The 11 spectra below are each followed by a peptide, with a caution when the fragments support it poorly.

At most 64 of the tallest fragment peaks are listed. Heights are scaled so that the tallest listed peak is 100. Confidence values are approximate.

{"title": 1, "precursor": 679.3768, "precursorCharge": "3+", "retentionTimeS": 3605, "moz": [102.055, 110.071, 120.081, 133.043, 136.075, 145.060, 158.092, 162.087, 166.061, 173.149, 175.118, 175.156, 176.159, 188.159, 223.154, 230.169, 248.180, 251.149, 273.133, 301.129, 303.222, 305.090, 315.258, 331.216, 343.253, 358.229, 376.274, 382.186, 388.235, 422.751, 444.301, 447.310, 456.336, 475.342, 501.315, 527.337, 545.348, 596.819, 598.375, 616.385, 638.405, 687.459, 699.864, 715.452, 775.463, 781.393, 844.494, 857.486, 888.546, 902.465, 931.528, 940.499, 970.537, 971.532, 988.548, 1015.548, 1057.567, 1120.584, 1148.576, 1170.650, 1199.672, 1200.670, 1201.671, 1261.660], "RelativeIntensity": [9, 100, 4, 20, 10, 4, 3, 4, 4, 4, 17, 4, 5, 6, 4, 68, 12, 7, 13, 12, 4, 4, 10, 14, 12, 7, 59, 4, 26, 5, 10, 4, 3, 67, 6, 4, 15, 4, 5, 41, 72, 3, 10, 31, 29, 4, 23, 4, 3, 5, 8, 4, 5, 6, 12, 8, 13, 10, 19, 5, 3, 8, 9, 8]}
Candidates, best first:
1. (+229.16)-TLTAVESGC(+57.02)IHYVK(+229.16) [0.99]
Fragment matches: 376.274: y1, 475.342: y2, 638.405: y3, 775.463: y4, 388.235: y4 2+, 888.546: y5, 596.819: y8 2+, 331.216: b1, 444.301: b2, 545.348: b3, 616.385: b4, 715.452: b5, 844.494: b6, 931.528: b7, 988.548: b8, 1148.576: b9, 1261.660: b10, 699.864: b11 2+, 781.393: b12 2+, 527.337: b3-H2O, 598.375: b4-H2O, 970.537: b8-H2O, 303.222: a1, 687.459: a5, 1120.584: a9, 145.060: internal SG, 223.154: internal IH-CO, 251.149: internal IH, 273.133: internal HY-CO, 301.129: internal HY, 305.090: internal SGC(+57.02), 102.055: imm(E), 110.071: imm(H), 133.043: imm(C(cam)), 136.075: imm(Y), 230.169: cleaved tag

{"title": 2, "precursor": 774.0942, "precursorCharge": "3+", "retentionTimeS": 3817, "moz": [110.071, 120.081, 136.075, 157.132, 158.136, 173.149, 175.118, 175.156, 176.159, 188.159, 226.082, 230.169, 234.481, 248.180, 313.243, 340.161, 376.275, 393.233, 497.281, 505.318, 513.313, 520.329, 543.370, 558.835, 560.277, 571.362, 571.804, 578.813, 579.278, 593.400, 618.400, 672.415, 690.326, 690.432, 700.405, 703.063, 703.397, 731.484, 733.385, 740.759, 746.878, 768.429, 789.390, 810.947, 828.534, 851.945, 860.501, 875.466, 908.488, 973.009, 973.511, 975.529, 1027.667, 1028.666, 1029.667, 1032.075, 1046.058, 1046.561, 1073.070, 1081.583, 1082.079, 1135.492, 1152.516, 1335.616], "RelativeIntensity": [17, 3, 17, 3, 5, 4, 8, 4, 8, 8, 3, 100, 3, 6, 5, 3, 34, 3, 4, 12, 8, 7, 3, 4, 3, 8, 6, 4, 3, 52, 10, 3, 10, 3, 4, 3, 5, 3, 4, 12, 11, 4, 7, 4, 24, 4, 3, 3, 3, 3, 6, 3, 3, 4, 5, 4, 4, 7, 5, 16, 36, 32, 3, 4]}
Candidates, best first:
1. (+229.16)-LK(+100.02)EC(+57.02)C(+57.02)DK(+229.16)PLLEK(+229.16) [0.85]
2. something unlisted [0.15]
Fragment matches: 376.275: y1, 505.318: y2, 618.400: y3, 731.484: y4, 828.534: y5, 593.400: y6 2+, 810.947: y9 2+, 875.466: y10 2+, 571.362: b2, 700.405: b3, 1135.492: b6, 746.878: b7 2+, 851.945: b9 2+, 908.488: b10 2+, 973.009: b11 2+, 543.370: a2, 672.415: a3, 768.429: parent-NH3 3+, 230.169: cleaved tag, 973.511: b11 2+ M+1

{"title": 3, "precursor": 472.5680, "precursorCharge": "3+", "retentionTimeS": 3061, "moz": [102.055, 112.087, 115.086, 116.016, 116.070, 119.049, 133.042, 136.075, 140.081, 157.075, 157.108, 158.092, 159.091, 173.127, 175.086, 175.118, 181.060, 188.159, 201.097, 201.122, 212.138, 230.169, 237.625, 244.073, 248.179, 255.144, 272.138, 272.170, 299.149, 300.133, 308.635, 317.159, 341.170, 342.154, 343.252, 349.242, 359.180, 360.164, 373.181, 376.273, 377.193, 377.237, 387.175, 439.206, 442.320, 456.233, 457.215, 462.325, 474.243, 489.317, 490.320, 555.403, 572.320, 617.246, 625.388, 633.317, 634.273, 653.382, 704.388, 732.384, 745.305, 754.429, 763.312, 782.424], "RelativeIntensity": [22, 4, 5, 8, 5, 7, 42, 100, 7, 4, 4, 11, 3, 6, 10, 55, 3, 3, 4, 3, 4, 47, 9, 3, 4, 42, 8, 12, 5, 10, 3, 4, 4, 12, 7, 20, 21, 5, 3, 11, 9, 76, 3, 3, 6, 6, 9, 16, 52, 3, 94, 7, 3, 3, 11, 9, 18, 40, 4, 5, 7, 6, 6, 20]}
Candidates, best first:
1. (+229.16)-FLYEC(+57.02)PW(+15.99)R [0.75]
2. something unlisted [0.25]
Fragment matches: 175.118: y1, 377.193: y2, 474.243: y3, 237.625: y3 2+, 634.273: y4, 763.312: y5, 377.237: b1, 490.320: b2, 653.382: b3, 782.424: b4, 157.108: y1-H2O, 158.092: y1-NH3, 359.180: y2-H2O, 360.164: y2-NH3, 456.233: y3-H2O, 457.215: y3-NH3, 617.246: y4-NH3, 745.305: y5-H2O, 349.242: a1, 462.325: a2, 625.388: a3, 754.429: a4, 272.138: internal PW(+15.99)-CO, 300.133: internal PW(+15.99), 102.055: imm(E), 112.087: imm(R-NH3), 133.042: imm(C(cam)), 136.075: imm(Y), 159.091: imm(W), 230.169: cleaved tag

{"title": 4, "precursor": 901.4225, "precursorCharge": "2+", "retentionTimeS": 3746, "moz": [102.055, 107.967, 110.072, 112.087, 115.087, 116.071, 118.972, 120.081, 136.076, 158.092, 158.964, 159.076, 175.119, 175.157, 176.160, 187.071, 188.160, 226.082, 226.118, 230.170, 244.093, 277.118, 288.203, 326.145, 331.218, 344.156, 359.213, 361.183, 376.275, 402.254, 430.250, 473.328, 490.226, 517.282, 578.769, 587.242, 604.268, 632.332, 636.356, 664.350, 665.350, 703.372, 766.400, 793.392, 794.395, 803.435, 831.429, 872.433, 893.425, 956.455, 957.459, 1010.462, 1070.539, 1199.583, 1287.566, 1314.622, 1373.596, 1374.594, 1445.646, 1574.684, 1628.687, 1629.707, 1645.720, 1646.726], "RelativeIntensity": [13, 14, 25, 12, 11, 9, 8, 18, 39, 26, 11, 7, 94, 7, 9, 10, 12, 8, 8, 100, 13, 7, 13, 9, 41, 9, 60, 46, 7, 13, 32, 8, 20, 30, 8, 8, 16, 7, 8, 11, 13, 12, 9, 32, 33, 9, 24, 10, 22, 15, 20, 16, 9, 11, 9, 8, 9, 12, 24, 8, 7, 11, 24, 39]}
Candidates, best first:
1. (+229.16)-EASFEYLQ(+0.98)NEGER [0.85]
2. (+229.16)-EASFEYLQNEGER selected as M+1 [0.05]
Deamidation and a 13C precursor both add about 1 Da.
Fragment matches under the best match: 175.119: y1, 361.183: y3, 490.226: y4, 604.268: y5, 359.213: b1, 430.250: b2, 517.282: b3, 664.350: b4, 793.392: b5, 956.455: b6, 158.092: y1-NH3, 344.156: y3-NH3, 587.242: y5-NH3, 331.218: a1, 402.254: a2, 636.356: a4, 159.076: internal AS, 187.071: internal EG, 244.093: internal Q(+0.98)N, 277.118: internal FE, 102.055: imm(E), 112.087: imm(R-NH3), 120.081: imm(F), 136.076: imm(Y), 230.170: cleaved tag, 794.395: b5 M+1

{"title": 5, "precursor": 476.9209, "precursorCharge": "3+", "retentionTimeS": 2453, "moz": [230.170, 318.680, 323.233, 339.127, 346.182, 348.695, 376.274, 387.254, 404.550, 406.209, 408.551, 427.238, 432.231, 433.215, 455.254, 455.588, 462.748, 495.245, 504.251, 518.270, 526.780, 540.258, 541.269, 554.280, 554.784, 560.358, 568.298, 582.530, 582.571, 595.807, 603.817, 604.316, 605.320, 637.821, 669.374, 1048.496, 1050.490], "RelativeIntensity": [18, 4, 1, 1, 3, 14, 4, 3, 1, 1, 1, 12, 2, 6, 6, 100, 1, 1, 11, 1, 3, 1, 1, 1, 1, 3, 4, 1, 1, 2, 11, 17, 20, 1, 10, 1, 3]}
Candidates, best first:
1. (+229.16)-M(+15.99)QLDNPSK(+229.16) plus a sodium ion in place of a proton (+21.982 Da), site not determined [0.40]
2. something unlisted [0.60]
Fragment matches: 376.274: y1, 560.358: y3, 406.209: y5 2+, 462.748: y6 2+, 526.780: y7 2+, 518.270: y7-NH3 2+, 455.588: parent-CH4SO 3+, 230.170: cleaved tag

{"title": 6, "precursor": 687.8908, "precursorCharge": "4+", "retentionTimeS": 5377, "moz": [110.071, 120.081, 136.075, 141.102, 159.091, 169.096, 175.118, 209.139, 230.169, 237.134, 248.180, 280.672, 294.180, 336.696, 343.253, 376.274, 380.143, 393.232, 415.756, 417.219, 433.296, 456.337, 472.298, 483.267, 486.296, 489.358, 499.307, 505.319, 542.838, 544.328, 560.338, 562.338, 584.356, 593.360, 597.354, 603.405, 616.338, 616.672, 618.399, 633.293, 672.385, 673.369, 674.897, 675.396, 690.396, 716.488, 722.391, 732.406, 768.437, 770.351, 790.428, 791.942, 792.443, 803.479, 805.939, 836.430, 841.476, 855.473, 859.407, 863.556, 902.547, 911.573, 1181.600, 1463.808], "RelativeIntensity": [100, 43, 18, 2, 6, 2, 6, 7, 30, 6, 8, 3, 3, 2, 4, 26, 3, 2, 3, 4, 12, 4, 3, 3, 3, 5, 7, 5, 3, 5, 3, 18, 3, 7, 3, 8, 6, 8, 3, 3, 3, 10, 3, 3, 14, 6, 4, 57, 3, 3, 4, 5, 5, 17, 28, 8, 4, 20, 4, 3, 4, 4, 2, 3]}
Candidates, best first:
1. (+229.16)-ERVPFILTYDFVHVIQQ(+0.98)GK(+229.16) [0.98]
Fragment matches: 376.274: y1, 433.296: y2, 562.338: y3, 690.396: y4, 803.479: y5, 902.547: y6, 486.296: b6 2+, 542.838: b7 2+, 593.360: b8 2+, 674.897: b9 2+, 1463.808: b10, 732.406: b10 2+, 805.939: b11 2+, 855.473: b12 2+, 616.338: b13 3+, 544.328: y3-H2O, 672.385: y4-H2O, 673.369: y4-NH3, 597.354: b3-NH3, 841.476: b5-NH3, 584.356: b8-H2O 2+, 209.139: internal VH-CO, 237.134: internal VH, 380.143: internal TYD, 483.267: internal FVHV, 110.071: imm(H), 120.081: imm(F), 136.075: imm(Y), 230.169: cleaved tag, 616.672: b13 3+ M+1, 675.396: b9 2+ M+1

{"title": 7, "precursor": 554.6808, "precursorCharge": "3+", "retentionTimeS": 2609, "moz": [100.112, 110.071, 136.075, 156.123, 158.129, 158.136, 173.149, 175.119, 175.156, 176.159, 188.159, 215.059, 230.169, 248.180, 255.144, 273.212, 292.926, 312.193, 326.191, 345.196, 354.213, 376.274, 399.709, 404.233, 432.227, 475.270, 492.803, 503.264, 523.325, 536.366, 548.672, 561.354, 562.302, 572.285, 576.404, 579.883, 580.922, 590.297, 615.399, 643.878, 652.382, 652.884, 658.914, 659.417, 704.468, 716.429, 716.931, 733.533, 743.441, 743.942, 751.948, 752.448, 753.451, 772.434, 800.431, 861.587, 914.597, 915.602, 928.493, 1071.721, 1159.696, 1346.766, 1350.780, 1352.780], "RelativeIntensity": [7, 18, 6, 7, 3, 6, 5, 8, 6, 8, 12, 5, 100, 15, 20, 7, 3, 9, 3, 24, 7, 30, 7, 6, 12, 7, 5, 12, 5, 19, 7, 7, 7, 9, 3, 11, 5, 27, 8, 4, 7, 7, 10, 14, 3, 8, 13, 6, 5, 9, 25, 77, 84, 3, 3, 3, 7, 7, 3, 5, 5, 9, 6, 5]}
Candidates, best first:
1. (+229.16)-DSASPIQK(+229.16)K(+229.16) selected as M+1 [0.99]
Fragment matches: 376.274: y1, 733.533: y2, 861.587: y3, 1071.721: y5, 536.366: y5 2+, 579.883: y6 2+, 615.399: y7 2+, 658.914: y8 2+, 345.196: b1, 432.227: b2, 503.264: b3, 590.297: b4, 800.431: b6, 928.493: b7, 572.285: b4-H2O, 404.233: a2, 475.270: a3, 562.302: a4, 772.434: a6, 548.672: parent-NH3 3+, 230.169: cleaved tag, 659.417: y8 2+ M+1

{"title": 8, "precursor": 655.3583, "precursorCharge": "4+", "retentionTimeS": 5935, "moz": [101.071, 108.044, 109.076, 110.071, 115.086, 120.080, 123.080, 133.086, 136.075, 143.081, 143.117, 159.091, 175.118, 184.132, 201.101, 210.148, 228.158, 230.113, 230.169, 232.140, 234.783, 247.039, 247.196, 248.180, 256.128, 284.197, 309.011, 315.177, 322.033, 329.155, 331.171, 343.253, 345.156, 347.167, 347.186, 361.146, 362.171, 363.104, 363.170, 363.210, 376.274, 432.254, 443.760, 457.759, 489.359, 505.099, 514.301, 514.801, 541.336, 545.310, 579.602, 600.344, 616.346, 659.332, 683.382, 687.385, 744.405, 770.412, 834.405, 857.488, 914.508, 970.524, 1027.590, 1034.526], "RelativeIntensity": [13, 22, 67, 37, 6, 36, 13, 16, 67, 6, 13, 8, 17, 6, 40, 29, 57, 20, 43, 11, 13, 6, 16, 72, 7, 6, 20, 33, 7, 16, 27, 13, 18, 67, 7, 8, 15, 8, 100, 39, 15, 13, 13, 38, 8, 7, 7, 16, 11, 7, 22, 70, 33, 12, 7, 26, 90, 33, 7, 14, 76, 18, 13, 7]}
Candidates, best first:
1. (+229.16)-DLSAAGIGLLAAATQSLSM(+15.99)PASLGR selected as M+2 [0.95]
Fragment matches: 175.118: y1, 232.140: y2, 432.254: y4, 600.344: y6, 834.405: y8, 1034.526: y10, 545.310: b3, 616.346: b4, 687.385: b5, 744.405: b6, 857.488: b7, 914.508: b8, 1027.590: b9, 683.382: y7-CH4SO, 770.412: y8-CH4SO, 970.524: y10-CH4SO, 230.113: internal SAA, 256.128: internal PAS, 284.197: internal IGL, 101.071: imm(Q), 230.169: cleaved tag

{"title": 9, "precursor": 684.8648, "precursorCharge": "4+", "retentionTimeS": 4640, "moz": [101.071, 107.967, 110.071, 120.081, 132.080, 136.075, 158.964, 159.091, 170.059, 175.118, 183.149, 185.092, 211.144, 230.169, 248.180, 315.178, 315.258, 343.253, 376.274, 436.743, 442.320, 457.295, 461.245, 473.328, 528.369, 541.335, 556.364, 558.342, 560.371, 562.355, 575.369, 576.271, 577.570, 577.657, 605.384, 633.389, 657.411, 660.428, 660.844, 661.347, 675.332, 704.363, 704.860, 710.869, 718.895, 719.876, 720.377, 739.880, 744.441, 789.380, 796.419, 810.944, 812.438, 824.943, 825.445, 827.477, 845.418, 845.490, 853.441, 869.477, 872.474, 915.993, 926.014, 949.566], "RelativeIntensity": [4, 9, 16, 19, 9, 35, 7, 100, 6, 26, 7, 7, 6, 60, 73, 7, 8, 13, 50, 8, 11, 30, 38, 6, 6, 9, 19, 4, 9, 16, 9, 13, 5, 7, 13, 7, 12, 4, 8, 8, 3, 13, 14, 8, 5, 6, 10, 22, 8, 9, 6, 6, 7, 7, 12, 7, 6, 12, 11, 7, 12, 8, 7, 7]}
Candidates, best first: unidentified

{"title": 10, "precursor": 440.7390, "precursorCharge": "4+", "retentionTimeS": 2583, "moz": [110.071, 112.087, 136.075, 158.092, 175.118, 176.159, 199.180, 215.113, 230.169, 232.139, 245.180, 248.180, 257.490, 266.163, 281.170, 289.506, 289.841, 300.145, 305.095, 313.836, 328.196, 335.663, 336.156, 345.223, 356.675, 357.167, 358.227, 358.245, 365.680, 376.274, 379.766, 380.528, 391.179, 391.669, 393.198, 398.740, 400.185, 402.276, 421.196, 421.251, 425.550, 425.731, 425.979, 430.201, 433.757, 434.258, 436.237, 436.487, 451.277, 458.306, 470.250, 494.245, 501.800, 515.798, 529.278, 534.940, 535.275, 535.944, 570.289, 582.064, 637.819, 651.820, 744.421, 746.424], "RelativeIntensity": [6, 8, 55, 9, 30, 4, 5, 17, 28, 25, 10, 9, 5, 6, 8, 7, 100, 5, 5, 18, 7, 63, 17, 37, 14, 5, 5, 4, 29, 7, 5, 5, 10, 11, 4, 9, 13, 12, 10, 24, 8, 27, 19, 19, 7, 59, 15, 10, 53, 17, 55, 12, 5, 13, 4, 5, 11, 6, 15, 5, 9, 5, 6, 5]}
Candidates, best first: no reliable match

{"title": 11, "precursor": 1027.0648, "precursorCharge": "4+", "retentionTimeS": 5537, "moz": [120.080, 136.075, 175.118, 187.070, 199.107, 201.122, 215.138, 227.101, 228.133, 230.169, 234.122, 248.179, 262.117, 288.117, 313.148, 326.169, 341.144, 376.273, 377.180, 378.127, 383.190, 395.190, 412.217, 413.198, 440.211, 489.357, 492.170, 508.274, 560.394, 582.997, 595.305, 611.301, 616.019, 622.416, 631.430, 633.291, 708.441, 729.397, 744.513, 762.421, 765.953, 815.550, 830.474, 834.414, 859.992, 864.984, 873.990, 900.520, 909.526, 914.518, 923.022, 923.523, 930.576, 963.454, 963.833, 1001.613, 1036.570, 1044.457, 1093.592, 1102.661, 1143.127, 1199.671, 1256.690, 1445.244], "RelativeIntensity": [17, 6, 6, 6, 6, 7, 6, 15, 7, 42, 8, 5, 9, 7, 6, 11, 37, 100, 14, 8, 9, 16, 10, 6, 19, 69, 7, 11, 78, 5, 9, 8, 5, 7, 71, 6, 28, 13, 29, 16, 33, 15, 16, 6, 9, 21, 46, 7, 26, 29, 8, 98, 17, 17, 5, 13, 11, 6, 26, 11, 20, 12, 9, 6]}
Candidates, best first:
1. (+229.16)-K(+229.16)K(+229.16)EAVGDDESVPENVLNFDDLTADALAALK(+229.16) selected as M+1 [0.99]
Fragment matches: 376.273: y1, 489.357: y2, 560.394: y3, 631.430: y4, 744.513: y5, 815.550: y6, 930.576: y7, 1001.613: y8, 1102.661: y9, 622.416: b5 2+, 708.441: b7 2+, 765.953: b8 2+, 830.474: b9 2+, 873.990: b10 2+, 582.997: b10 3+, 923.523: b11 2+, 616.019: b11 3+, 1036.570: b13 2+, 1093.592: b14 2+, 729.397: b14 3+, 1143.127: b15 2+, 762.421: b15 3+, 1199.671: b16 2+, 1256.690: b17 2+, 1445.244: b20 2+, 963.833: b20 3+, 864.984: b10-H2O 2+, 914.518: b11-H2O 2+, 187.070: internal AD, 199.107: internal PE-CO, 215.138: internal LT, 227.101: internal PE, 228.133: internal LN, 234.122: internal NF-CO, 262.117: internal NF, 288.117: internal TAD, 326.169: internal VPE, 341.144: internal PEN, 378.127: internal FDD, 413.198: internal ESVP, 440.211: internal VPEN, 492.170: internal NFDD, 120.080: imm(F), 230.169: cleaved tag

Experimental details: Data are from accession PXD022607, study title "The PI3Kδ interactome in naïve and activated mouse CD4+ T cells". This sample is of Mus musculus origin. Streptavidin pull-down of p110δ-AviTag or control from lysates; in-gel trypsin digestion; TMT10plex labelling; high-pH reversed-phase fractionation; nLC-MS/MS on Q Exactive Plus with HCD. Sample conditions: material: CD4+ T cell blasts; extract: streptavidin affinity purification; mixed: p110δ-AviTag vs control pull-down, unstimulated vs TCR-stimulated. Protein digestion was performed with trypsin. MS/MS on Q Exactive Plus, fragmentation by HCD.